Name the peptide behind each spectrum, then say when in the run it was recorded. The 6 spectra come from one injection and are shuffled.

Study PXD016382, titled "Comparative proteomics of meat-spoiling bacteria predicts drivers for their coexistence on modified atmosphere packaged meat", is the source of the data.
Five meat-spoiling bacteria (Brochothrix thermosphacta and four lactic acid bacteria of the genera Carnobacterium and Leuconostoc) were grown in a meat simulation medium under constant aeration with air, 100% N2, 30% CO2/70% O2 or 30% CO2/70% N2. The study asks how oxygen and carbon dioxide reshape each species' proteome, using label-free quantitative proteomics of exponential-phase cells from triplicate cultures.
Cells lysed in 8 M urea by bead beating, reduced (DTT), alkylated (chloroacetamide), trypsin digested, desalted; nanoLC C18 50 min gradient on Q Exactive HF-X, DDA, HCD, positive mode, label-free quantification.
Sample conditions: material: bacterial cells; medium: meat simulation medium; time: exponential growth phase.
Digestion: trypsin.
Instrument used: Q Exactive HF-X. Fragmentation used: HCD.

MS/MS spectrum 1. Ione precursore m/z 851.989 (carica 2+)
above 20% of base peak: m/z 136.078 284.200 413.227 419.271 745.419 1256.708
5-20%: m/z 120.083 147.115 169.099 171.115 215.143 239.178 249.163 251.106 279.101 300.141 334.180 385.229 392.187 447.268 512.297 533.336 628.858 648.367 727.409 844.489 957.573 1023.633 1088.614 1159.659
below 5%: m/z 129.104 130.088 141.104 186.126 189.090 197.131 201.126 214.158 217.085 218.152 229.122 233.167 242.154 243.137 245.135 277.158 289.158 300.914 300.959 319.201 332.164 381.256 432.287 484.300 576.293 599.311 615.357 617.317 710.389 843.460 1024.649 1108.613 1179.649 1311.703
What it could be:
  LGLYPAMLVPN(deam)TLTAK [0.99]
What each peak is:
| m/z | ion |
|---|---|
| 147.115 | y1 |
| 218.152 | y2 |
| 319.201 | y3 |
| 432.287 | y4 |
| 533.336 | y5 |
| 648.367 | y6 |
| 745.419 | y7 |
| 844.489 | y8 |
| 957.573 | y9 |
| 1088.614 | y10 |
| 1159.659 | y11 |
| 1256.708 | y12 |
| 628.858 | y12^2 |
| 710.389 | y13^2 |
| 171.115 | b2 |
| 284.200 | b3 |
| 447.268 | b4 |
| 615.357 | b6 |
| 129.104 | y1-18 |
| 130.088 | y1-17 |
| 201.126 | y2-17 |
| 727.409 | y7-18 |
| 419.271 | a4 |
| 141.104 | int(PA-28) |
| 169.099 | int(PA) |
| 189.090 | int(N(deam)T-28) |
| 197.131 | int(VP) |
| 215.143 | int(TL) |
| 217.085 | int(N(deam)T) |
| 245.135 | int(ML) |
| 249.163 | int(LY-28) |
| 277.158 | int(LY) |
| 300.141 | int(PAM) |
| 332.164 | int(YPA) |
| 334.180 | int(GLY) |
| 413.227 | int(PAML) |
| 512.297 | int(PAMLV) |
| 599.311 | int(PN(deam)TLTA) |
| 136.078 | Imm-Y |
Recorded at 60.8 min

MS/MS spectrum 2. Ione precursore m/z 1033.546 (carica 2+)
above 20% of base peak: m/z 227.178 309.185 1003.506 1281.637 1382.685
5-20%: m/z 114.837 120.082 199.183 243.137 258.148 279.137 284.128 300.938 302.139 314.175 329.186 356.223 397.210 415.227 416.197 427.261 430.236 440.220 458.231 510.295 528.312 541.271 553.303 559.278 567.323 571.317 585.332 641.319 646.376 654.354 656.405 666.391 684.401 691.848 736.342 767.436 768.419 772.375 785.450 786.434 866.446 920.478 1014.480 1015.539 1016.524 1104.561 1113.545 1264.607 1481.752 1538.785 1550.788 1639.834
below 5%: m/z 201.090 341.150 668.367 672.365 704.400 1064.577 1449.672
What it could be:
  IIEATGVTPAVNQNEIHPY [0.99]
What each peak is:
| m/z | ion |
|---|---|
| 279.137 | y2 |
| 416.197 | y3 |
| 772.375 | y6 |
| 1014.480 | y8 |
| 1113.545 | y9 |
| 1281.637 | y11 |
| 641.319 | y11^2 |
| 1382.685 | y12 |
| 691.848 | y12^2 |
| 1481.752 | y13 |
| 1538.785 | y14 |
| 1639.834 | y15 |
| 227.178 | b2 |
| 356.223 | b3 |
| 427.261 | b4 |
| 528.312 | b5 |
| 585.332 | b6 |
| 684.401 | b7 |
| 785.450 | b8 |
| 1264.607 | y11-17 |
| 510.295 | b5-18 |
| 567.323 | b6-18 |
| 666.391 | b7-18 |
| 767.436 | b8-18 |
| 199.183 | a2 |
| 656.405 | a7 |
| 201.090 | int(EA) |
| 243.137 | int(IE) |
| 258.148 | int(TGV) |
| 284.128 | int(EAT-18) |
| 302.139 | int(EAT) |
| 314.175 | int(IEA) |
| 329.186 | int(ATGV) |
| 415.227 | int(IEAT) |
Recorded at 48.4 min

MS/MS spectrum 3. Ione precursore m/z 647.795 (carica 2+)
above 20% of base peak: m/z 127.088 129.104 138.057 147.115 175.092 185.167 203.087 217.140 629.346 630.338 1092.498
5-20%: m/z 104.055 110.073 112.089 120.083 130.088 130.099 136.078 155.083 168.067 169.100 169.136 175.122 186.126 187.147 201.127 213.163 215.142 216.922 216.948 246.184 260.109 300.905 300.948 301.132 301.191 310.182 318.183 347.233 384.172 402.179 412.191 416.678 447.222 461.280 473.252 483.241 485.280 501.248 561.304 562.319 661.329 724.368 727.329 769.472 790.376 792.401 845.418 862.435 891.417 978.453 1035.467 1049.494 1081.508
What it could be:
  AMGGSTETSYYK [0.99]
What each peak is:
| m/z | ion |
|---|---|
| 147.115 | y1 |
| 310.182 | y2 |
| 473.252 | y3 |
| 661.329 | y5 |
| 790.376 | y6 |
| 891.417 | y7 |
| 978.453 | y8 |
| 1035.467 | y9 |
| 1092.498 | y10 |
| 203.087 | b2 |
| 260.109 | b3 |
| 129.104 | y1-18 |
| 130.088 | y1-17 |
| 175.092 | a2 |
| 104.055 | Imm-M |
| 136.078 | Imm-Y |
Recorded at 31.7 min

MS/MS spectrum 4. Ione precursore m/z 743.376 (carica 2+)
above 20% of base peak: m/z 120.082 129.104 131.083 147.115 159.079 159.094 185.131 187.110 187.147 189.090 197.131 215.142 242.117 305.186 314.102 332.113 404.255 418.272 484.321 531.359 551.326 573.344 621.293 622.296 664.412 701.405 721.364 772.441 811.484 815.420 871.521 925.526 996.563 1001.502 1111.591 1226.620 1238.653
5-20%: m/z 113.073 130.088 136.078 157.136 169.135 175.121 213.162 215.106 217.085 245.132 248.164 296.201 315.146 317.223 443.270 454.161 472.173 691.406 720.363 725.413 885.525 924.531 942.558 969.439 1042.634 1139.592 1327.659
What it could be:
  ASTDDANFLFVGTK [0.99]
What each peak is:
| m/z | ion |
|---|---|
| 147.115 | y1 |
| 248.164 | y2 |
| 305.186 | y3 |
| 404.255 | y4 |
| 551.326 | y5 |
| 664.412 | y6 |
| 811.484 | y7 |
| 925.526 | y8 |
| 996.563 | y9 |
| 1111.591 | y10 |
| 1226.620 | y11 |
| 1327.659 | y12 |
| 159.079 | b2 |
| 129.104 | y1-18 |
| 130.088 | y1-17 |
| 242.117 | b3-18 |
| 472.173 | b5-18 |
| 131.083 | a2 |
| 189.090 | int(ST) |
| 217.085 | int(TD) |
| 314.102 | int(TDD-18) |
| 332.113 | int(TDD) |
| 120.082 | Imm-F |
Recorded at 52.7 min

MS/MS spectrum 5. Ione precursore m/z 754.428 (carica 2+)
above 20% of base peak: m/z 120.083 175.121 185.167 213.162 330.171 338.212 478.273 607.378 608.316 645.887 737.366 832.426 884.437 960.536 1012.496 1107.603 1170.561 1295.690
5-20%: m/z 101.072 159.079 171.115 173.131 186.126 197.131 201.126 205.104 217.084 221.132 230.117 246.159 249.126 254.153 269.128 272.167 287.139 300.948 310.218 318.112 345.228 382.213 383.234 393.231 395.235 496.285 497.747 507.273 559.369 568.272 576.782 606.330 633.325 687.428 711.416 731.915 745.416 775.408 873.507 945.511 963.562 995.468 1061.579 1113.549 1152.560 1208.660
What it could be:
  IVSTFSWQTLGLR [0.99]
What each peak is:
| m/z | ion |
|---|---|
| 175.121 | y1 |
| 345.228 | y3 |
| 559.369 | y5 |
| 687.428 | y6 |
| 873.507 | y7 |
| 960.536 | y8 |
| 1107.603 | y9 |
| 1208.660 | y10 |
| 1295.690 | y11 |
| 213.162 | b2 |
| 383.234 | b4-18 |
| 185.167 | a2 |
| 745.416 | p-18^2 |
| 101.072 | Imm-Q |
| 120.083 | Imm-F |
Recorded at 58.9 min

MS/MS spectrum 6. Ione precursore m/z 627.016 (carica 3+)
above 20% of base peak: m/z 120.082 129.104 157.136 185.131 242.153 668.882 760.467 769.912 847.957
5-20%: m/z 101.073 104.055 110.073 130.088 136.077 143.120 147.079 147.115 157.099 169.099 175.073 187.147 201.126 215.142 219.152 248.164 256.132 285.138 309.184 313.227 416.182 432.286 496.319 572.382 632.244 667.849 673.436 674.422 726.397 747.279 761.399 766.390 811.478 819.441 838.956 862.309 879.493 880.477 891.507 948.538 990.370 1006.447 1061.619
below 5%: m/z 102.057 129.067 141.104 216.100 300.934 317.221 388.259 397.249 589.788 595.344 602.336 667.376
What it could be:
  AIGVSN(deam)FQIHHLEALTK [0.99]
What each peak is:
| m/z | ion |
|---|---|
| 147.115 | y1 |
| 248.164 | y2 |
| 432.286 | y4 |
| 674.422 | y6 |
| 811.478 | y7 |
| 948.538 | y8 |
| 1061.619 | y9 |
| 595.344 | y10^2 |
| 668.882 | y11^2 |
| 726.397 | y12^2 |
| 769.912 | y13^2 |
| 819.441 | y14^2 |
| 847.957 | y15^2 |
| 185.131 | b2 |
| 242.153 | b3 |
| 129.104 | y1-18 |
| 130.088 | y1-17 |
| 761.399 | y13-17^2 |
| 838.956 | y15-18^2 |
| 157.136 | a2 |
| 157.099 | int(GV) |
| 187.147 | int(LT-28) |
| 215.142 | int(LT) |
| 101.073 | Imm-Q |
| 102.057 | Imm-E |
| 110.073 | Imm-H |
| 120.082 | Imm-F |
Recorded at 49.6 min